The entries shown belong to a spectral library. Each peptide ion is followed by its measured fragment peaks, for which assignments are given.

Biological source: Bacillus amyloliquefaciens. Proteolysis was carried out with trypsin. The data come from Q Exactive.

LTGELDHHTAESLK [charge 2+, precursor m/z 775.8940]
110.071 59% (immonium H)
129.102 79% (y1-H2O)
130.086 56% (y1-NH3)
147.113 99% (y1)
187.144 56% (a2)
215.138 63% (b2)
254.150 29% (b3-H2O)
260.196 56% (y2)
288.119 24% (int. TGE)
347.228 62% (y3)
401.204 22% (b4)
461.747 18% (y8++)
476.270 25% (y4)
495.713 17%
547.310 27% (y5)
580.754 18%
602.793 22% (b11++)
603.281 17%
637.292 59% (b12-H2O++)
646.298 22% (b12++)
648.354 21% (y6)
668.823 57% (y12++)
719.350 82% (y13++)
738.374 20% (a7)
766.384 18% (b7)
766.886 69% (parent-H2O++)
767.384 96% (parent-NH3++)
785.414 100% (y7)
882.472 19%
922.468 71% (y8)
1004.471 23% (b9)
1036.463 30%
1037.483 62% (y9)
1150.588 23% (y10)
1164.525 27%
1204.562 26% (b11)
1273.550 26%
1274.580 20%
1336.630 30% (y12)
1337.687 18%
Reliability: 99%

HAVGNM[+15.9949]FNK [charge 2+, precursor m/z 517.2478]
110.072 100% (immonium H)
120.081 21% (immonium F)
129.102 37% (y1-H2O)
130.086 9% (y1-NH3)
136.087 6%
138.066 6%
147.113 12% (y1)
164.082 5%
175.119 7%
181.109 32% (a2)
203.103 7%
209.104 53% (b2)
226.119 9%
231.097 7%
244.129 5% (y2-NH3)
244.166 8%
257.161 3%
261.156 12% (y2)
274.187 19%
290.162 13% (b3-H2O)
308.171 8% (b3)
313.640 6% (b6++)
319.107 3% (int. GNM[+15.9949])
408.226 6% (y3)
479.236 16% (b5)
485.249 15% (parent-CH4SO++)
562.271 8% (b6-CH4SO)
565.297 3%
626.271 10% (b6)
662.327 11% (y6-CH4SO)
709.340 4% (b7-CH4SO)
726.323 8% (y6)
744.367 3%
745.350 3% (a7)
761.393 20% (y7-CH4SO)
773.342 3% (b7)
824.374 4%
825.391 13% (y7)
832.431 17% (y8-CH4SO)
896.427 10% (y8)
Reliability: 99%